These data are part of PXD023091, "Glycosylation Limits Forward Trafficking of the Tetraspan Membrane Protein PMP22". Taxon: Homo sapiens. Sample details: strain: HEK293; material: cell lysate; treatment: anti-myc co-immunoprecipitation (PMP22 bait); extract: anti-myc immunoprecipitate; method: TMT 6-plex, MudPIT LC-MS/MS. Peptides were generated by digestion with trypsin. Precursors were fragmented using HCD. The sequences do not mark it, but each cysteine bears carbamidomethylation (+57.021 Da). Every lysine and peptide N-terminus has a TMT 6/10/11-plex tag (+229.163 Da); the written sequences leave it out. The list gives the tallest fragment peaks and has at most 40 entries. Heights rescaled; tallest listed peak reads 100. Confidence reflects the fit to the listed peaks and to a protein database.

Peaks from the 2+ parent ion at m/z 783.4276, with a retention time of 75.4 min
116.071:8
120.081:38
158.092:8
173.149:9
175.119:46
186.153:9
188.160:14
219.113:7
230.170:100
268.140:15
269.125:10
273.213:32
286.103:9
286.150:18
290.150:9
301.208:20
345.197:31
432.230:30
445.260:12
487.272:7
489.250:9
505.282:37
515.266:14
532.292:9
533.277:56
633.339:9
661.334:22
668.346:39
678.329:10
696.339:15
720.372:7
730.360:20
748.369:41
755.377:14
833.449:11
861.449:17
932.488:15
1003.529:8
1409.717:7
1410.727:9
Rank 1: AGSSESIAAFIQR - near certain, 99%
Elemental formula: C65[13C]4H113N18[15N]O22
Bond coverage: 9 of 12
Precursor neutral mass: 1564.841 Da
Order not shown by the fragments: G2-S3, F10-Q12
Peak identities: 175.119 = y1+, 301.208 = b1+, 445.260 = b3+, 532.292 = b4+, 661.334 = b5+, 748.369 = b6+, 861.449 = b7+, 932.488 = b8+, 1003.529 = b9+, 158.092 = y1-NH3+, 286.150 = y2-NH3+, 730.360 = b6-H2O+, 273.213 = a1+, 633.339 = a5+, 720.372 = a6+, 290.150 = int AAF, 120.081 = immonium F, 230.170 = intact tag